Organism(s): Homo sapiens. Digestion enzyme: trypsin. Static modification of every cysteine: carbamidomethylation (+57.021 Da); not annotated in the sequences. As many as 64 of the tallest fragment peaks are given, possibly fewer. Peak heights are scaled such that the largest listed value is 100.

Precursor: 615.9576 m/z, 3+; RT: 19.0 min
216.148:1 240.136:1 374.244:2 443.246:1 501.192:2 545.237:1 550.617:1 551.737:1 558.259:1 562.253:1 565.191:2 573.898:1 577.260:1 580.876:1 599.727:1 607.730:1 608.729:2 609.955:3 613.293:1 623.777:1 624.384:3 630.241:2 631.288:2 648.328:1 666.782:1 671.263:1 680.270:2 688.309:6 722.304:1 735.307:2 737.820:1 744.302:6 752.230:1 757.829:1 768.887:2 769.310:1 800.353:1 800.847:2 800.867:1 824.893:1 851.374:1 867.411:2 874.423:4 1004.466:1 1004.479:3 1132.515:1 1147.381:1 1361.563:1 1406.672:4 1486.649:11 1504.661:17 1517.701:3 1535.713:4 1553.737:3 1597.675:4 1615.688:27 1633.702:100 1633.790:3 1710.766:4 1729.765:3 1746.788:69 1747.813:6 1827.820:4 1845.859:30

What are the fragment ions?
m/z 374.24: y(3)+
m/z 501.19: internal EENQ
m/z 545.24: y(12)+++
m/z 558.26: y(8)-H2O++
m/z 609.96: precursor-H2O+++
m/z 624.38: y(5)+
m/z 631.29: y(9)++
m/z 671.26: b(10)-H2O++
m/z 680.27: b(10)++
m/z 688.31: y(10)++
m/z 867.41: y(6)+
m/z 1004.47: y(7)+
m/z 1486.65: y(11)-H2O+
m/z 1504.66: y(11)+
m/z 1615.69: y(12)-H2O+
m/z 1633.70: y(12)+
m/z 1729.77: y(13)-NH3+
m/z 1746.79: y(13)+
m/z 1845.86: precursor+

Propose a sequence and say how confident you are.
VLEENQEHY(+79.97)HIVQK
Match confidence: firm
Lower-ranked matches: -